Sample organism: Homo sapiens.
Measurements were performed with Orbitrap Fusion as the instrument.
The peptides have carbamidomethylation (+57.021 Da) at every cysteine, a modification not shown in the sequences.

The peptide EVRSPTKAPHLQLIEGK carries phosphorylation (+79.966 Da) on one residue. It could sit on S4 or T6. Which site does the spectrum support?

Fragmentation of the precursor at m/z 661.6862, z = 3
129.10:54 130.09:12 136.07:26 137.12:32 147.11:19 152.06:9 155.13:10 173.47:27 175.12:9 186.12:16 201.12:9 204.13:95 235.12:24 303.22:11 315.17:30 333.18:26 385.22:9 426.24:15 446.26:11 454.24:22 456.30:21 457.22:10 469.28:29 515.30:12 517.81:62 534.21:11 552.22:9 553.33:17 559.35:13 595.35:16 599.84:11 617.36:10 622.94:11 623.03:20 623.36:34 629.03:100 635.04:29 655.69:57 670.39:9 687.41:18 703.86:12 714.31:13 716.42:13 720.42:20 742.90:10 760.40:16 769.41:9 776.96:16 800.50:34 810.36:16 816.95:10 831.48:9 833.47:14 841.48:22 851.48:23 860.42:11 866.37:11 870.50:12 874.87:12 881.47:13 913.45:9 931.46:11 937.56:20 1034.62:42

On the basis of b4 at 552.22 and y13^2 at 716.42, the site that fits is S4, not T6. Answer: S4 (EVRS[+79.9663]PTKAPHLQLIEGK).

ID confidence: very high, 99%
Fragment matches: y1-H2O 129.10, y1-NH3 130.09, y1 147.11, y2-H2O 186.12, a2 201.12, y2 204.13, int PH 235.12, y3-H2O 315.17, y3 333.18, b3 385.22, b8-H3PO4^2 426.24, y4 446.26, b4-H3PO4 454.24, y8^2 469.28, y9^2 517.81, b4-H2O 534.21, b4 552.22, y10^2 553.33, y5 559.35, b11-H3PO4^2 599.84, parent-H3PO4^3 629.03, parent-H2O^3 655.69, y6-NH3 670.39, y6 687.41, b12-H2O^2 703.86, y13^2 716.42, b13-H3PO4^2 720.42, b13-H2O^2 760.40, b13^2 769.41, b14-H3PO4^2 776.96, y7 800.50, b14-H2O^2 816.95, b15-H3PO4^2 841.48, b8-H3PO4 851.48, b7-H2O 860.42, b15-H2O^2 881.47, b8-H2O 931.46, y8 937.56, y9 1034.62